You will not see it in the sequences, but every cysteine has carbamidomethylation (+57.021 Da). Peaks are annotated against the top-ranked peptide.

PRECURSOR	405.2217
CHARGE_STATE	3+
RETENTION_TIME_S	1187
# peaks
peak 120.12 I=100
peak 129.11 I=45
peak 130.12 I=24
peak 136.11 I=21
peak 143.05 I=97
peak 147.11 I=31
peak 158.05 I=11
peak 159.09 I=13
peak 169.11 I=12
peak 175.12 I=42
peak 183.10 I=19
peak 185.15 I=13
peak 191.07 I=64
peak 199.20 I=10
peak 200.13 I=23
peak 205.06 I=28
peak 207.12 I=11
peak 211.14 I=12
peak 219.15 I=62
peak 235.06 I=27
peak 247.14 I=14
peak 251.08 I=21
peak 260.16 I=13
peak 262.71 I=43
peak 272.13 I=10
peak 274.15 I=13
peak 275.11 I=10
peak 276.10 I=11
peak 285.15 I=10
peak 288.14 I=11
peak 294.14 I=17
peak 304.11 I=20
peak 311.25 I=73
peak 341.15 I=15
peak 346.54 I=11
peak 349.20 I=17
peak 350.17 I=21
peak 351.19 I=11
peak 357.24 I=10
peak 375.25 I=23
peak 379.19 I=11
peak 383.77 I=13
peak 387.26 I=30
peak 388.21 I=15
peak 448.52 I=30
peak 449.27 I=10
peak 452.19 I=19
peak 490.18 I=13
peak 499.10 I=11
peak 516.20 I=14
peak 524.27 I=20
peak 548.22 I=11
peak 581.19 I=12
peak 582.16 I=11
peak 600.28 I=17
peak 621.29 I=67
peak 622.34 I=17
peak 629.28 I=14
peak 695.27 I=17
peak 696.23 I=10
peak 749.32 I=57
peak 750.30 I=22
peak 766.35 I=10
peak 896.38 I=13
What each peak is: Imm-F at 120.12; y_1-NH3 at 158.05; y_1 at 175.12; a_2 at 191.07; b_2 at 219.15; y_4^2 at 262.71; y_2 at 274.15; b_6-H2O^2 at 288.14; y_5^2 at 311.25; y_7^2 at 375.25; y_3 at 387.26; y_8^2 at 448.52; y_4 at 524.27; y_5 at 621.29; y_5 iso1 at 622.34; y_7 at 749.32; y_7 iso1 at 750.30; y_8 at 896.38
Interpretation: SMVFGAPHLVR, probability 0.99
Modifications: none
Molecular formula: C55H88N16O13S
Precursor error: -0.4 ppm
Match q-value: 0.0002
Organism: Drosophila melanogaster
Measured neutral mass: 1212.643 Da
Order taken from the database: S1-M2, G5-A6

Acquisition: Species listed for the study: Drosophila melanogaster and Homo sapiens. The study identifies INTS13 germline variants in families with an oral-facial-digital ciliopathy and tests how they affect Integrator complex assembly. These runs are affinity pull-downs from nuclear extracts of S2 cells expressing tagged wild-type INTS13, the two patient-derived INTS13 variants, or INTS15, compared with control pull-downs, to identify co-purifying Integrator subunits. The digest was prepared with trypsin. Measured on Orbitrap Fusion. Fragment m/z values are accurate only to about 0.5.